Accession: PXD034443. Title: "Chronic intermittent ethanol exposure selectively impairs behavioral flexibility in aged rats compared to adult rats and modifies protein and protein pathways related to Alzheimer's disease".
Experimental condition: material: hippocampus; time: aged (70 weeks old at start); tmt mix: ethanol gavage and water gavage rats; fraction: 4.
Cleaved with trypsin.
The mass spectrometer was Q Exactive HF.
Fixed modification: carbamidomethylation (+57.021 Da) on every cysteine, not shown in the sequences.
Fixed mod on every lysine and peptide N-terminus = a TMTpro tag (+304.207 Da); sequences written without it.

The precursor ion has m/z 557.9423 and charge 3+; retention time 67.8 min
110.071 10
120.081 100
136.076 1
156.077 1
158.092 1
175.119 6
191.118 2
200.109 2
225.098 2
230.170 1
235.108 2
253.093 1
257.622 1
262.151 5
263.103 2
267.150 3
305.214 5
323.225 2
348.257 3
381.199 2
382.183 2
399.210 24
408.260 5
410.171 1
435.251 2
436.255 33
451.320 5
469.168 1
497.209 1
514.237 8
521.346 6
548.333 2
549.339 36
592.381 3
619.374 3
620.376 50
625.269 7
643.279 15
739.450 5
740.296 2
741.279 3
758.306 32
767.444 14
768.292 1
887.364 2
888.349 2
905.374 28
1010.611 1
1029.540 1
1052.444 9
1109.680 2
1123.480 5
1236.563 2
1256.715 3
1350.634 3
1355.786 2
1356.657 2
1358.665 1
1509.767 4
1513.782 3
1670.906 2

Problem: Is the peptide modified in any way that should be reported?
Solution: No reportable modification.

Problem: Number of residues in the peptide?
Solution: 11 residues long.

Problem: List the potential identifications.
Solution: MIAFFDEDHSR [very high]

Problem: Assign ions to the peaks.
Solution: 120.081 Imm-F, 620.376 b3, 549.339 b2, 436.255 b1, 758.306 y6, 905.374 y7, 399.210 y3, 643.279 y5, 767.444 b4, 110.071 Imm-H, 1052.444 y8, 514.237 y4, 625.269 y5-H2O, 175.119 y1, 521.346 a2, 408.260 a1, 739.450 a4, 305.214 intact tag, 262.151 y2, 1123.480 y9, 592.381 a3, 741.279 y6-NH3, 888.349 y7-NH3, 740.296 y6-H2O, 887.364 y7-H2O, 200.109 y3(2+), 382.183 y3-NH3, 263.103 int. FD, 1236.563 y10, 225.098 int. HS, 381.199 y3-H2O, 235.108 int. FD-CO, 469.168 int. EDHS, 1029.540 b6, 253.093 int. DH, 410.171 int. FFD, 158.092 y1-NH3, 497.209 y4-NH3, 257.622 y4(2+)

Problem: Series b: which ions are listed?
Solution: b1, b2, b3, b4 and b6.

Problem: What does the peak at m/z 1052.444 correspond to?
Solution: What appears at m/z 1052.444 is y8, namely the last 8 residues (FFDEDHSR), charge 1+.

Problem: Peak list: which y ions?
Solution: y1, y2, y3, y4, y5, y6, y7, y8, y9 and y10.